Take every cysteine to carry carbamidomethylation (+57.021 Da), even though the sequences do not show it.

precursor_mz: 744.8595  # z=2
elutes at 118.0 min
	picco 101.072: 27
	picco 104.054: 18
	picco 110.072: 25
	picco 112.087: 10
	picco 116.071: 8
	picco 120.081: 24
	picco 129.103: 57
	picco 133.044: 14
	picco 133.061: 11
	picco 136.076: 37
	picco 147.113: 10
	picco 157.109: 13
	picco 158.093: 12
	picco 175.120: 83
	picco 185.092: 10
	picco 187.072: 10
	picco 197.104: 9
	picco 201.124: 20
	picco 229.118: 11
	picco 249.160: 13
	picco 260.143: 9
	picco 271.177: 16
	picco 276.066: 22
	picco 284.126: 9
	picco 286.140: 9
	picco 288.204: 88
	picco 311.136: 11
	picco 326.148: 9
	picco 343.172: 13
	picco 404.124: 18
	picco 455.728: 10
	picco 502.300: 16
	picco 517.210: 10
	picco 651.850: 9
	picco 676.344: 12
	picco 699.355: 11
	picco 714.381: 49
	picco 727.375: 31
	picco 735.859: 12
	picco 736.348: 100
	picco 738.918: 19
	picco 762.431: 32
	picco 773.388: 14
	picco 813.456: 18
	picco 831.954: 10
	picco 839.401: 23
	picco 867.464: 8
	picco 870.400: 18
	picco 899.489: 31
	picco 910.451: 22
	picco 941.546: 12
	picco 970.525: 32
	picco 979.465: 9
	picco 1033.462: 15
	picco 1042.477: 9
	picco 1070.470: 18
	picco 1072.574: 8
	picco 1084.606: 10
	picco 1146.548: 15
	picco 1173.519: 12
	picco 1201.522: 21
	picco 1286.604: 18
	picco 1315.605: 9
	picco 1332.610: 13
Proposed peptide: RGELYGYACMIR (99%)
Elemental formula: C64H101N19O18S2 | Monoisotopic mass: 1487.7013 Da | Matched intensity: 50% | Bond coverage: 10 of 11 | Order not fixed by the main ion series: G2-E3
Identified fragments: imm(M) (104.054); imm(R-NH3) (112.087); imm(C(cam)) (133.044); imm(Y) (136.076); y1-H2O (157.109); y1-NH3 (158.093); y1 (175.120); GE internal (187.072); b2-NH3 (197.104); y2-NH3 (271.177); y2 (288.204); b3-NH3 (326.148); b3 (343.172); b8^2 (455.728); b6 (676.344); p-H2O^2 (735.859); p-NH3^2 (736.348); b7 (839.401); y7 (870.400); b8 (910.451); y8 (1033.462); a9 (1042.477); b9 (1070.470); y9 (1146.548); a10 (1173.519); b10 (1201.522); y11-NH3 (1315.605); y11 (1332.610)

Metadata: The sample was obtained from Homo sapiens. Experimental condition: material: cell line; strain: IOSE397. For digestion, trypsin was used. Dissociation method: HCD.